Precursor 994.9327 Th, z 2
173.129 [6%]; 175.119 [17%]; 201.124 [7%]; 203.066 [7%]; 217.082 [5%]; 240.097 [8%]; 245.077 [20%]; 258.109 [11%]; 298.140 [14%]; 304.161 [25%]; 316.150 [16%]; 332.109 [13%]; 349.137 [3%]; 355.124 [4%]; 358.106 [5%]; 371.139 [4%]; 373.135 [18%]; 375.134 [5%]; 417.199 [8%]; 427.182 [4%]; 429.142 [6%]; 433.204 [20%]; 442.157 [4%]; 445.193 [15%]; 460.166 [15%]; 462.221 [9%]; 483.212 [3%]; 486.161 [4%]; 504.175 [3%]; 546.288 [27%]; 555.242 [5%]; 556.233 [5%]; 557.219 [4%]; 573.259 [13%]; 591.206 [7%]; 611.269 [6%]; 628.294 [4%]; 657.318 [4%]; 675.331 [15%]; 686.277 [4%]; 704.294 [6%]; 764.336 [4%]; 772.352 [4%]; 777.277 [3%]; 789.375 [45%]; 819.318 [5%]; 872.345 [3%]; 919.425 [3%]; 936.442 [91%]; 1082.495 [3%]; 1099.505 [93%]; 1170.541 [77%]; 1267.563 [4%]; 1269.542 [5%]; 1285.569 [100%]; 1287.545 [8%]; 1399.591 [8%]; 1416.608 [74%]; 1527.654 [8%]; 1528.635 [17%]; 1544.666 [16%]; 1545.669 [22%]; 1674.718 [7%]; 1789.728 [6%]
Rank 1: LSDEQMDAYFNELEER
Probability: 99%
Mass error: +2.0 ppm; Intensity explained: 86%; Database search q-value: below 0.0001
Annotated peaks: 173.13 -> a2 | 175.12 -> y1 | 201.12 -> b2 | 203.07 -> int. SD | 217.08 -> int. DE-CO | 240.10 -> int. EQ-H2O | 245.08 -> int. DE | 258.11 -> int. EQ | 298.14 -> b3-H2O | 304.16 -> y2 | 316.15 -> b3 | 332.11 -> int. SDE | 355.12 -> int. DEQ-H2O | 373.14 -> int. DEQ | 375.13 -> int. QMD | 417.20 -> a4 | 427.18 -> b4-H2O | 433.20 -> y3 | 445.19 -> b4 | 460.17 -> int. SDEQ | 504.18 -> int. DEQM | 546.29 -> y4 | 555.24 -> b5-H2O | 657.32 -> y5-H2O | 675.33 -> y5 | 686.28 -> b6-H2O | 704.29 -> b6 | 772.35 -> y6-NH3 | 789.38 -> y6 | 819.32 -> b7 | 872.35 -> b8-H2O | 936.44 -> y7 | 1099.51 -> y8 | 1170.54 -> y9 | 1267.56 -> y10-H2O | 1285.57 -> y10 | 1399.59 -> y11-NH3 | 1416.61 -> y11 | 1527.65 -> y12-NH3 | 1544.67 -> y12 | 1545.67 -> y12 iso1

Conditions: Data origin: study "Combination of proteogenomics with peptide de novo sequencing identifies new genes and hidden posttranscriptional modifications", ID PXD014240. The sample is from Sordaria macrospora. Sample details: strain: R19027 (wild type); genotype: wild type; genome: PRJNA391581; material: mycelium; time: 7 days; medium: BMM liquid medium; method: trypsin digestion, pH 8. Protease: trypsin.